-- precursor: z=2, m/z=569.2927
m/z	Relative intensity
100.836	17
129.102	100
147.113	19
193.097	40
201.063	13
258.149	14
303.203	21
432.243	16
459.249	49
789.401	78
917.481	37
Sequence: GYKDLEEGVK
ID confidence: 99%
Modifications: none
Elemental formula: C50H80N12O18
Mass error: -0.4 ppm
Bonds covered: 5 of 9
Protein match: Aspartate-semialdehyde dehydrogenase (asd, A0A4P9CCV5)
Position in protein: 166-175
Protein's organism: Eubacterium maltosivorans
Neutral mass: 1136.571 Da
Order taken from the database: G1-Y2, D4-E6, G8-V9
Peak labels:
147.11 y1
303.20 y3
432.24 y4
789.40 y7
917.48 y8
459.25 y8++
129.10 y1-H2O
193.10 a2

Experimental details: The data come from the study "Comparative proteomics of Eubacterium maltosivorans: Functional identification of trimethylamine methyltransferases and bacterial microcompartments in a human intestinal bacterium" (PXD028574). organism=Eubacterium maltosivorans. Conditions of this sample: material: cells; medium: basal medium with 2.5 g/L peptone and 2.5 g/L yeast extract; treatment: betaine; dose: 20 mM; time: late exponential phase. Digestion was done with trypsin. Recorded with HCD fragmentation (instrument: Orbitrap Exploris 480).